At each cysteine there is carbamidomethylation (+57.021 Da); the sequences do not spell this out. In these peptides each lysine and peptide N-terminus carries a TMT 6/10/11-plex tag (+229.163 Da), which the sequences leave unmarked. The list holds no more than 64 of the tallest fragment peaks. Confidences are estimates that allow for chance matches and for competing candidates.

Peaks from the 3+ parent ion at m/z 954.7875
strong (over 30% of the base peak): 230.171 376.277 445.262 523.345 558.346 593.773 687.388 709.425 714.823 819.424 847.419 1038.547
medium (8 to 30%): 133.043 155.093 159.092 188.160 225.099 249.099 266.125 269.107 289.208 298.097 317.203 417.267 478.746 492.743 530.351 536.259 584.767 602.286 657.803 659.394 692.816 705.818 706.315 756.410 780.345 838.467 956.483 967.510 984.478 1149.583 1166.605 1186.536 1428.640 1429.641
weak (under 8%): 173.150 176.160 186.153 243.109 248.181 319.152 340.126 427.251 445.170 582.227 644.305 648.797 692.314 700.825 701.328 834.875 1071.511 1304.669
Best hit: SQLECHSDQNMHQAEEWFK
How sure: 99%
Chemical formula: C117[13C]8H186N32[15N]2O39S2 | Theoretical neutral mass: 2861.3267 Da | Precursor error: +4.9 ppm | Backbone bonds with an ion: 18 of 18 | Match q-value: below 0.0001 | Species: Mus musculus | Observed mass: 2861.341 Da
Assignments:
mz,ion
133.043,immonium C(cam)
159.092,immonium W
225.099,int HS
230.171,intact tag
243.109,int QN
266.125,int HQ
269.107,int MH
289.208,a1
298.097,int CH
317.203,b1
340.126,int HSD
376.277,y1
417.267,a2
427.251,b2-H2O
445.170,int EEW
445.262,b2
492.743,b6^2
523.345,y2
530.351,a3
536.259,b7^2
558.346,b3
584.767,b8-H2O^2
593.773,b8^2
648.797,b9-H2O^2
657.803,b9^2
659.394,a4
687.388,b4
705.818,b10-H2O^2
706.315,b10-NH3^2
709.425,y3
714.823,b10^2
780.345,b11^2
819.424,a5
838.467,y4
847.419,b5
956.483,a6
967.510,y5
984.478,b6
1038.547,y6
1071.511,b7
1149.583,y7-NH3
1166.605,y7
1186.536,b8
1428.640,b10
1429.641,b10 iso1

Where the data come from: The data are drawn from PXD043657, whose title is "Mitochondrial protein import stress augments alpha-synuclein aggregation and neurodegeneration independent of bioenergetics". The sample was sourced from Mus musculus. Triton X-100 insoluble spinal cord fraction, EasyPep trypsin/Lys-C digestion, TMT labelling, pooled, high-pH reversed-phase fractionation into 8 fractions, 135 min nanoLC gradient, Orbitrap Fusion Lumos, MS2 at 50k resolution. The sample: material: spinal cord, Triton X-100 insoluble fraction; extract: 0.5% Triton X-100 insoluble fraction. The digesting enzyme was trypsin. Recorded on Orbitrap Fusion Lumos.